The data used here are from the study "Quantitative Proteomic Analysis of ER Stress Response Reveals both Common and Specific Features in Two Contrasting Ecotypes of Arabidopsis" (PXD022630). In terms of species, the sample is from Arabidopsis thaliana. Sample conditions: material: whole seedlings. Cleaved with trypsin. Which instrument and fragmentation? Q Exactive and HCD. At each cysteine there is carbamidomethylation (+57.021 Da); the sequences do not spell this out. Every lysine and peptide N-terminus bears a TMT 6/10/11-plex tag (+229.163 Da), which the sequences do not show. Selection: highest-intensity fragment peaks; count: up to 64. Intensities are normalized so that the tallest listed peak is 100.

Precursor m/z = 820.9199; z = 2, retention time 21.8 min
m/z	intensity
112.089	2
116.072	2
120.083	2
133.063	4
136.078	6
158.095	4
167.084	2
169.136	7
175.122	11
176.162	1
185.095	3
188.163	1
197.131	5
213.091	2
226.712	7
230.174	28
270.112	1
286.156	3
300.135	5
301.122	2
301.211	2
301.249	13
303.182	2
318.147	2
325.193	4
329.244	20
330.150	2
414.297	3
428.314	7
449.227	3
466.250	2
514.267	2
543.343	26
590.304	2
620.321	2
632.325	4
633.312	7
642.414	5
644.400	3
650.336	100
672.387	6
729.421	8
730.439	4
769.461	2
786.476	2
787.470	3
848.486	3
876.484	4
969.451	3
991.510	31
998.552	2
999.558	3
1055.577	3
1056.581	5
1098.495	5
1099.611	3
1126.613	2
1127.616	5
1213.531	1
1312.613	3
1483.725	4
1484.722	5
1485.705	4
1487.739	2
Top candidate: VVDEGFDPSYGAR
Est. probability: 99%
Modified residues: only the fixed ones; Elemental formula: C70[13C]4H110N17[15N]O24; Calculated monoisotopic mass: 1639.8045 Da; Precursor mass error: +12.6 ppm; Backbone bonds with an ion: 9 of 12; Observed mass: 1639.825 Da
Peak annotations: 112.089 [imm R-NH3], 120.083 [imm F], 136.078 [imm Y], 158.095 [y1-NH3], 167.084 [int(PS-H2O)], 175.122 [y1], 185.095 [int(PS)], 213.091 [int(DP)], 230.174 [intact tag], 286.156 [y3-NH3], 301.249 [a1], 303.182 [y3], 329.244 [b1], 428.314 [b2], 466.250 [y4], 543.343 [b3], 632.325 [y6-H2O], 633.312 [y6-NH3], 644.400 [a4], 650.336 [y6], 672.387 [b4], 848.486 [a6], 876.484 [b6], 969.451 [y9], 991.510 [b7], 1098.495 [y10], 1213.531 [y11], 1312.613 [y12]